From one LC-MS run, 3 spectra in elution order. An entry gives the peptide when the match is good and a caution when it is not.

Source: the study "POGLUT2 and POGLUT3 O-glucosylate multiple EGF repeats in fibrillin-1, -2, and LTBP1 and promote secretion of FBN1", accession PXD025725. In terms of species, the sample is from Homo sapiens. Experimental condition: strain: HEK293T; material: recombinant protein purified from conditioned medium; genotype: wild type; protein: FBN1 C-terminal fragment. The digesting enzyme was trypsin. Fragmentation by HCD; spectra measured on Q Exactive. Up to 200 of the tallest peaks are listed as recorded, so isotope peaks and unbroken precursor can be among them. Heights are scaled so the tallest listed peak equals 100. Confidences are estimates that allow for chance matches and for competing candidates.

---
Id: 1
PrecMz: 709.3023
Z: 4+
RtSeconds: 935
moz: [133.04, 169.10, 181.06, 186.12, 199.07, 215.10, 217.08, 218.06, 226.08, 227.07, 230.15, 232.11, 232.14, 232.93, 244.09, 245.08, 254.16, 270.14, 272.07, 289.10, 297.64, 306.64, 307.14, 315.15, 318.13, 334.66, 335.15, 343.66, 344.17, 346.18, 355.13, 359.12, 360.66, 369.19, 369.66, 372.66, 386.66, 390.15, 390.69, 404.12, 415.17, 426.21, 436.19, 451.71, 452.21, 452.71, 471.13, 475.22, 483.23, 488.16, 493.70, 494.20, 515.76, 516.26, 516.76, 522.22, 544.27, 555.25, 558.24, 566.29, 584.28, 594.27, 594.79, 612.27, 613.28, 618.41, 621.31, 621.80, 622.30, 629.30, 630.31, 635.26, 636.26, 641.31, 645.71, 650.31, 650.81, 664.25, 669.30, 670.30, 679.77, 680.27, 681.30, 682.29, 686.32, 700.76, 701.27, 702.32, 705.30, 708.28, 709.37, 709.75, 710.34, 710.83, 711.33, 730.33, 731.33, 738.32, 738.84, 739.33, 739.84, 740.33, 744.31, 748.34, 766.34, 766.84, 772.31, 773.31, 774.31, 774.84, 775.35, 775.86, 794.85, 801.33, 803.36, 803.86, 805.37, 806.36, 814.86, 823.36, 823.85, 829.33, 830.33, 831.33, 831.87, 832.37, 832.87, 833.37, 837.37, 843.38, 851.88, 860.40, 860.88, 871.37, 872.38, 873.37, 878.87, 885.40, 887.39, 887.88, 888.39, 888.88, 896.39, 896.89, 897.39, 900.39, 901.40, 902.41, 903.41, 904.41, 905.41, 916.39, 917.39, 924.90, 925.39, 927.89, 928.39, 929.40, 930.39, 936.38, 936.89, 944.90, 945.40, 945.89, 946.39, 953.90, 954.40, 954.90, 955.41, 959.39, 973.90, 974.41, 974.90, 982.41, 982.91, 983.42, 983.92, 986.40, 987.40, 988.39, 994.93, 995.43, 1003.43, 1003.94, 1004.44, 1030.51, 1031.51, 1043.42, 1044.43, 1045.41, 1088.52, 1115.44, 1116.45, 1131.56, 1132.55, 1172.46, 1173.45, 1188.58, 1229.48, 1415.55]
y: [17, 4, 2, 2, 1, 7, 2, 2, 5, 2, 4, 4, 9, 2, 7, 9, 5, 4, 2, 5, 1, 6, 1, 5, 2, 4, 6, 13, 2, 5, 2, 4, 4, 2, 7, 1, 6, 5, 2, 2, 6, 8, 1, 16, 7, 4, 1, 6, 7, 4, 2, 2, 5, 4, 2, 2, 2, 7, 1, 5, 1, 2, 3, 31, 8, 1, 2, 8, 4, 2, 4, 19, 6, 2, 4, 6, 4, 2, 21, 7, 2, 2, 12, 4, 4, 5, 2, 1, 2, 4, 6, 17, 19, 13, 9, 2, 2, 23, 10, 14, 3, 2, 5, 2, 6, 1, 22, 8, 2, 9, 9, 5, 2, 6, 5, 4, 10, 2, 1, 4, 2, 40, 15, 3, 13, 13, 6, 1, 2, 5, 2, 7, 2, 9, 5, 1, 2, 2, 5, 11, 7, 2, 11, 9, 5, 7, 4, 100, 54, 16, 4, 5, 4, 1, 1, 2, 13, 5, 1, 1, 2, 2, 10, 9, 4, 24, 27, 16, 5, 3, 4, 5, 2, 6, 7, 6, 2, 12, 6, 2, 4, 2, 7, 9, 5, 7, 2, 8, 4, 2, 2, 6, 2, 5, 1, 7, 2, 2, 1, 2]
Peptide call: [Carbamidomethyl]-RPDGEGC[Carbamidomethyl]VDENEC[Carbamidomethyl]QTKPGIC[Carbamidomethyl]ENGR
Estimated confidence: toss-up, 55%
Also possible: RPD[Carbamidomethyl]GEGC[Carbamidomethyl]VDENEC[Carbamidomethyl]QTKPGIC[Carbamidomethyl]ENGR (long shot, 10%); RPDGE[Carbamidomethyl]GC[Carbamidomethyl]VDENEC[Carbamidomethyl]QTKPGIC[Carbamidomethyl]ENGR (long shot, 10%)
The doubt is over which residue is modified.
Marked peaks under the best match:
- 133.04: imm(C(cam))
- 215.10: int. VD
- 217.08: int. DE-CO
- 218.06: int. GC[Carbamidomethyl]
- 226.08: int. EN-H2O
- 227.07: int. DE-H2O
- 230.15: int. TK
- 232.14: y2
- 244.09: int. EN
- 245.08: int. DE
- 289.10: int. C[Carbamidomethyl]Q
- 297.64: b5-H2O(2+)
- 306.64: b5(2+)
- 307.14: b5(2+) iso1
- 318.13: y5(2+)
- 335.15: b6(2+)
- 346.18: y3
- 359.12: int. DEN
- 390.15: int. C[Carbamidomethyl]QT
- 404.12: int. NEC[Carbamidomethyl]
- 415.17: b7(2+)
- 426.21: b3
- 451.71: y8(2+)
- 452.21: y8(2+) iso1
- 452.71: y8(2+) iso2
- 475.22: y4
- 483.23: b4
- 488.16: int. DENE
- 515.76: y9(2+)
- 516.26: y9(2+) iso1
- 522.22: b9(2+)
- 566.29: y10(2+)
- 584.28: a5
- 594.27: b5-H2O
- 612.27: b5
- 613.28: b5 iso1
- 621.80: y11-NH3(2+)
- 630.31: y11(2+)
- 635.26: y5
- 636.26: y5 iso1
- 669.30: b6
- 670.30: b6 iso1
- 730.33: y6-H2O
- 731.33: y6-H2O iso1
- 748.34: y6
- 774.84: y13(2+)
- 775.35: y13(2+) iso1
- 775.86: y13(2+) iso2
- 801.33: a7
- 805.37: y7
- 823.36: y14-NH3(2+)
- 829.33: b7
- 830.33: b7 iso1
- 831.33: b7 iso2
- 831.87: y14(2+)
- 832.37: y14(2+) iso1
- 832.87: y14(2+) iso2
- 833.37: y14(2+) iso3
- 885.40: y8-NH3
- 887.39: y15-H2O(2+)
- 887.88: y15-NH3(2+)
- 888.39: y15-NH3(2+) iso1
- 896.39: y15(2+)
- 896.89: y15(2+) iso1
- 897.39: y15(2+) iso2
- 900.39: a8
- 901.40: a8 iso1
- 902.41: y8
- 903.41: y8 iso1
- 904.41: y8 iso2
- 905.41: y8 iso3
- 928.39: b8
- 929.40: b8 iso1
- 944.90: y16-H2O(2+)
- 945.40: y16-NH3(2+)
- 945.89: y16-NH3(2+) iso1
- 946.39: y16-NH3(2+) iso2
- 953.90: y16(2+)
- 954.40: y16(2+) iso1
- 954.90: y16(2+) iso2
- 955.41: y16(2+) iso3
- 994.93: y17-NH3(2+)
- 995.43: y17-NH3(2+) iso1
- 1003.43: y17(2+)
- 1003.94: y17(2+) iso1
- 1004.44: y17(2+) iso2
- 1030.51: y9
- 1031.51: y9 iso1
- 1043.42: b9
- 1044.43: b9 iso1
- 1131.56: y10
- 1132.55: y10 iso1
- 1172.46: b10
- 1415.55: b12

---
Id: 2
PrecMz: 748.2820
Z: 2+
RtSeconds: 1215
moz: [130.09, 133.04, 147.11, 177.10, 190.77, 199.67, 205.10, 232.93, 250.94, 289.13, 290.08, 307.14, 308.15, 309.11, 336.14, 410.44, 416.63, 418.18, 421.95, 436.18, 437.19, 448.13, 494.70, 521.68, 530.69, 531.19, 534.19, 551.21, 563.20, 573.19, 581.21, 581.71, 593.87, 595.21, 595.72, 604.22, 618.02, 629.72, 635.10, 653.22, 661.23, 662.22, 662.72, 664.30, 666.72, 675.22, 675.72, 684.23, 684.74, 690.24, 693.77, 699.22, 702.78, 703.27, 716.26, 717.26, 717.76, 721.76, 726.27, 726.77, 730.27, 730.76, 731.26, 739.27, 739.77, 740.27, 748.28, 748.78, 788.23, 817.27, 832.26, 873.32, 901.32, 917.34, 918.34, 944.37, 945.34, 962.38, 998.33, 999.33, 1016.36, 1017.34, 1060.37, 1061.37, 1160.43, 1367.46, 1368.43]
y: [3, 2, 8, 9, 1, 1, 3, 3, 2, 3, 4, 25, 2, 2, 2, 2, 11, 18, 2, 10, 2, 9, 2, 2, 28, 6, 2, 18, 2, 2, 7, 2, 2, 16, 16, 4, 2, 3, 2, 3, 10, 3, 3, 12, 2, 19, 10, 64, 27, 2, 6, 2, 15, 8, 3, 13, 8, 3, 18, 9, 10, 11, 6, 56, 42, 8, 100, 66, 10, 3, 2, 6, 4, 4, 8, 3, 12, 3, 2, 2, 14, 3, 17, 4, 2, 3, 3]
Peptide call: GFMTNGADIDEC[Carbamidomethyl]K with a calcium ion in place of two protons (+37.947 Da); the site is not settled
Estimated confidence: very likely, 90%
Also possible: none found
Organism: Homo sapiens
Marked peaks:
- 130.09: y1-NH3
- 133.04: imm(C(cam))
- 147.11: y1
- 177.10: a2
- 205.10: b2
- 289.13: y2-H2O
- 307.14: y2
- 308.15: y2 iso1
- 336.14: b3
- 418.18: y3-H2O
- 436.18: y3
- 437.19: y3 iso1
- 521.68: y9-NH3(2+)
- 534.19: y4-NH3
- 551.21: y4
- 664.30: y5
- 739.27: parent-H2O(2+)
- 739.77: parent-H2O(2+) iso1
- 748.28: parent(2+)
- 748.78: parent(2+) iso1
- 817.27: y6
- 832.26: b8
- 945.34: b9
- 1060.37: b10
- 1061.37: b10 iso1
- 1160.43: y10

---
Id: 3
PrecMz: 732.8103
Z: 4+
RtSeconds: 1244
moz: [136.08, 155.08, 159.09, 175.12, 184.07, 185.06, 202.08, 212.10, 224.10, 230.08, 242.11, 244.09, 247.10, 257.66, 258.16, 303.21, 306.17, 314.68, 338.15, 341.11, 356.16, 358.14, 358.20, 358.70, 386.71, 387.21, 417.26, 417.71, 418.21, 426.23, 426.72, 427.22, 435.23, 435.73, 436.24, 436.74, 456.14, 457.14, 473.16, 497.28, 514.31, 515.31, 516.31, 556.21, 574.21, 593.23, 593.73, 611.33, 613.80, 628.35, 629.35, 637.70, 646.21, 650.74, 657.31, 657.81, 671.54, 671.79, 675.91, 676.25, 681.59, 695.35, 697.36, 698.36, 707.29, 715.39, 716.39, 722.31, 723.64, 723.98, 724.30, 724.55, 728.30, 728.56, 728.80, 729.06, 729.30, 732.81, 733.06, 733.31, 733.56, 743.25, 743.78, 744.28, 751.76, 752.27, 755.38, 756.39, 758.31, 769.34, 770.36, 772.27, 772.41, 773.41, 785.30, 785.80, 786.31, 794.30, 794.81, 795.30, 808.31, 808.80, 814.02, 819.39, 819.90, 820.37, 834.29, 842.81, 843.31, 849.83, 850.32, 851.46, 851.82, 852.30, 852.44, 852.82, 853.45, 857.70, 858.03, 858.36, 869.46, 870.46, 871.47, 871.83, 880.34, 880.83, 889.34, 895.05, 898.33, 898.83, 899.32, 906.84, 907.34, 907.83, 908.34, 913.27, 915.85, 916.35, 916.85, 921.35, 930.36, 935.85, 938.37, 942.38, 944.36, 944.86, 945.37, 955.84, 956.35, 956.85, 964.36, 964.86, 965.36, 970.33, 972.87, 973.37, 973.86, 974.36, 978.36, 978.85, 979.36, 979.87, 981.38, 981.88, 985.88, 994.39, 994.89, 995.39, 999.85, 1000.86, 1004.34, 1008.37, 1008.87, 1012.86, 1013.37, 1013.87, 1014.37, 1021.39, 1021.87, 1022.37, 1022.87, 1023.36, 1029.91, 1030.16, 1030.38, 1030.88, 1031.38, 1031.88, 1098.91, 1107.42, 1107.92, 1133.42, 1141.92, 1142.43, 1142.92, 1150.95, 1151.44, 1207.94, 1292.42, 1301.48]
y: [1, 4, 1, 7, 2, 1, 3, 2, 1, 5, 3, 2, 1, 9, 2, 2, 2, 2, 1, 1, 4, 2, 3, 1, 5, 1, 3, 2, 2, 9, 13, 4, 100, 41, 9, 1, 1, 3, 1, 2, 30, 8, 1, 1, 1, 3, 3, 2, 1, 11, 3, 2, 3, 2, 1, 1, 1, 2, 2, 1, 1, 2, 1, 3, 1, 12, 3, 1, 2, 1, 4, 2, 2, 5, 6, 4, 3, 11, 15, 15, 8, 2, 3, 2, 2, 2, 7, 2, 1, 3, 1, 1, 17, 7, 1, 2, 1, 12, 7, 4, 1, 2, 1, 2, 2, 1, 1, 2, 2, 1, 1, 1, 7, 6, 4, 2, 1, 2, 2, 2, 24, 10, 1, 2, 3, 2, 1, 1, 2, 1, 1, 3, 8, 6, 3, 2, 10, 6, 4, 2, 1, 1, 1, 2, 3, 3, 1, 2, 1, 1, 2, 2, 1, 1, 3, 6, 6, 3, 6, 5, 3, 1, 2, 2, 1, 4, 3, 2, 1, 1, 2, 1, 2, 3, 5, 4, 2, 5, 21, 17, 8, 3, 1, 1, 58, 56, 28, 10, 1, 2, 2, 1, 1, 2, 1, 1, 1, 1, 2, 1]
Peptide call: NDQDTWDYTNPNLSGQGDPGSNPNKR with a calcium ion in place of two protons (+37.947 Da) (unlocalised)
Estimated confidence: very likely, 90%
Also possible: none found
Organism: Homo sapiens
Marked peaks:
- 136.08: imm(Y)
- 155.08: int. PG
- 159.09: imm(W)
- 175.12: y1
- 202.08: a2
- 212.10: int. NP
- 224.10: int. PGS-H2O
- 230.08: b2
- 242.11: int. PGS
- 244.09: int. DQ
- 257.66: y4(2+)
- 258.16: y4(2+) iso1
- 303.21: y2
- 306.17: y5-NH3(2+)
- 314.68: y5(2+)
- 341.11: b3-NH3
- 356.16: int. PGSN
- 358.14: b3
- 358.20: y6(2+)
- 358.70: y6(2+) iso1
- 386.71: y7(2+)
- 387.21: y7(2+) iso1
- 417.26: y3
- 426.23: y8-H2O(2+)
- 426.72: y8-NH3(2+)
- 427.22: y8-NH3(2+) iso1
- 435.23: y8(2+)
- 435.73: y8(2+) iso1
- 436.24: y8(2+) iso2
- 436.74: y8(2+) iso3
- 456.14: b4-NH3
- 473.16: b4
- 497.28: y4-NH3
- 514.31: y4
- 515.31: y4 iso1
- 516.31: y4 iso2
- 574.21: b5
- 611.33: y5-NH3
- 613.80: y12(2+)
- 628.35: y5
- 657.31: y13(2+)
- 657.81: y13(2+) iso1
- 698.36: y6-NH3
- 715.39: y6
- 716.39: y6 iso1
- 723.64: y20(3+)
- 723.98: y20(3+) iso1
- 728.30: parent-H2O(4+)
- 728.56: parent-NH3(4+)
- 728.80: parent-NH3(4+) iso1
- 729.06: parent-NH3(4+) iso2
- 729.30: parent-NH3(4+) iso3
- 732.81: parent(4+)
- 733.06: parent(4+) iso1
- 733.31: parent(4+) iso2
- 733.56: parent(4+) iso3
- 755.38: y7-NH3
- 756.39: y7-NH3 iso1
- 772.41: y7
- 773.41: y7 iso1
- 857.70: y23(3+)
- 858.03: y23(3+) iso1
- 869.46: y8
- 870.46: y8 iso1
- 871.47: y8 iso2
- 913.27: b7